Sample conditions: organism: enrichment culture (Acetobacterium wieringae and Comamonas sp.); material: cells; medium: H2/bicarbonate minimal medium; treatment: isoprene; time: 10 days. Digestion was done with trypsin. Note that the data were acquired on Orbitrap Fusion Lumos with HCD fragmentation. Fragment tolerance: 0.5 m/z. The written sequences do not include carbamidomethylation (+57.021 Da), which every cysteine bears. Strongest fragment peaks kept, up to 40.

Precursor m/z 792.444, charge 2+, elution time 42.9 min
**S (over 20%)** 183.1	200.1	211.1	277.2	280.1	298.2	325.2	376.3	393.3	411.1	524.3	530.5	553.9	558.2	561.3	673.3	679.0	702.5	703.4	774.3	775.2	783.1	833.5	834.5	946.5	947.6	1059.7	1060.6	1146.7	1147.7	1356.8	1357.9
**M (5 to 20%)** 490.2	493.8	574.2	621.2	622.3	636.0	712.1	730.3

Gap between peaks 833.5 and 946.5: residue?
The difference is 113.0, which corresponds to leucine or isoleucine (L/I), residue mass 113.1.

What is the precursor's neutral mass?
Mass (neutral) 1582.873 Da, computed as (m/z − 1.00728) × 2.

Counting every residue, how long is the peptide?
Its length is 15 residues.

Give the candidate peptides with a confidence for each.
1) NLPISIIMGDVNGLK, strong, 85%
2) NLPLSLIMGDVNGLK, very weak, 15%
Leucine and isoleucine cannot be told apart here.

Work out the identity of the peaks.
200.1 [a2], 211.1 [b2-NH3], 325.2 [b3], 530.5 [y5 or y10++], 574.2 [y11++], 679.0 [y13++], 702.5 [y7], 703.4 [y7 M+1], 833.5 [y8], 834.5 [y8 M+1], 946.5 [y9], 947.6 [y9 M+1], 1059.7 [y10], 1146.7 [y11], 1147.7 [y11 M+1], 1356.8 [y13], 1357.9 [y13 M+1]

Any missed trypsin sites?
None were missed.